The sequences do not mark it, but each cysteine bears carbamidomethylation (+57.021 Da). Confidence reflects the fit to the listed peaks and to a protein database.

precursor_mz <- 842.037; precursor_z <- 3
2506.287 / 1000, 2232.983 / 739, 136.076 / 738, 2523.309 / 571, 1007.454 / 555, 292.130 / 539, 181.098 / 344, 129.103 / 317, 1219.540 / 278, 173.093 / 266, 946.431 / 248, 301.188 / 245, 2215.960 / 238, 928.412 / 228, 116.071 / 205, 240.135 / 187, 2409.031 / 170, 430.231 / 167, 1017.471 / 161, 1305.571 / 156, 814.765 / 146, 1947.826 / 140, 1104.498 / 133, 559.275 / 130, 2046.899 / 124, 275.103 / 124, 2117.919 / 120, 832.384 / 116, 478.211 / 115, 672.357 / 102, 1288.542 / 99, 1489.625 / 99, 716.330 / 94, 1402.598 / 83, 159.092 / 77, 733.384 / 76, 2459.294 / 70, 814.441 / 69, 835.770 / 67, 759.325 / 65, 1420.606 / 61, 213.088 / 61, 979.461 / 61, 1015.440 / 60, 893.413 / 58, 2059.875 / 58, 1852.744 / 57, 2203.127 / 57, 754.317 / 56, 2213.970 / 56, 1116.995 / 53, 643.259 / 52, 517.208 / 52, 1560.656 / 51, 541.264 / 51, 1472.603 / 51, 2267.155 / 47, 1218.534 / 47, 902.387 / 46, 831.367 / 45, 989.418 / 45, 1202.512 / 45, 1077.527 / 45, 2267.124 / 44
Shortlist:
  YQWVRCNPDSNSANCLEEKGP, probability 0.99
PTMs: only the fixed ones; Calculated mass: 2523.0907 Da; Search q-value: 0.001; Species: Homo sapiens; Order not shown by the fragments: Y1-Q2
Marked peaks:
2506.287 / 1000 n/a, 2232.983 / 739 y19, 136.076 / 738 imm Y, 2523.309 / 571 n/a, 1007.454 / 555 b7, 292.130 / 539 b2, 181.098 / 344 n/a, 129.103 / 317 n/a, 1219.540 / 278 b9, 173.093 / 266 y2, 946.431 / 248 y8, 301.188 / 245 y3, 2215.960 / 238 y19-NH3, 928.412 / 228 y8-H2O, 116.071 / 205 y1, 240.135 / 187 n/a, 2409.031 / 170 b20, 430.231 / 167 y4, 1017.471 / 161 y9, 1305.571 / 156 y12, 814.765 / 146 n/a, 1947.826 / 140 y17, 1104.498 / 133 b8, 559.275 / 130 y5, 2046.899 / 124 y18, 275.103 / 124 b2-NH3, 2117.919 / 120 n/a, 832.384 / 116 y7, 478.211 / 115 b3, 672.357 / 102 y6, 1288.542 / 99 b10-H2O, 1489.625 / 99 b12-H2O, 716.330 / 94 n/a, 1402.598 / 83 b11-H2O, 159.092 / 77 imm W, 733.384 / 76 b5, 2459.294 / 70 n/a, 814.441 / 69 n/a, 835.770 / 67 n/a, 759.325 / 65 y14++, 1420.606 / 61 b11, 213.088 / 61 int. PD, 979.461 / 61 a7, 1015.440 / 60 y18-NH3++, 893.413 / 58 b6, 2059.875 / 58 n/a, 1852.744 / 57 b15, 2203.127 / 57 n/a, 754.317 / 56 b12++, 2213.970 / 56 n/a, 1116.995 / 53 y19++, 643.259 / 52 n/a, 517.208 / 52 int. NCLE, 1560.656 / 51 b13-H2O, 541.264 / 51 y5-H2O, 1472.603 / 51 n/a, 2267.155 / 47 n/a, 1218.534 / 47 y11, 902.387 / 46 n/a, 831.367 / 45 n/a, 989.418 / 45 n/a, 1202.512 / 45 b9-NH3, 1077.527 / 45 n/a, 2267.124 / 44 n/a

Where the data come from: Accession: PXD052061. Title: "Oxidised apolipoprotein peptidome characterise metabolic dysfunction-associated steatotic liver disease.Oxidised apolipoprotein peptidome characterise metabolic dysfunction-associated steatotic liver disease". The sample comes from Homo sapiens. Serum extracted with two acetonitrile-based methods (low molecular weight proteomics with trypsin digestion; endogenous peptidomics); untargeted LC-MS/MS on Q Exactive, label free, analysed with PEAKS. Recorded for this sample: material: serum. The experiment did not involve protease digestion of the sample. Acquisition instrument: Q Exactive.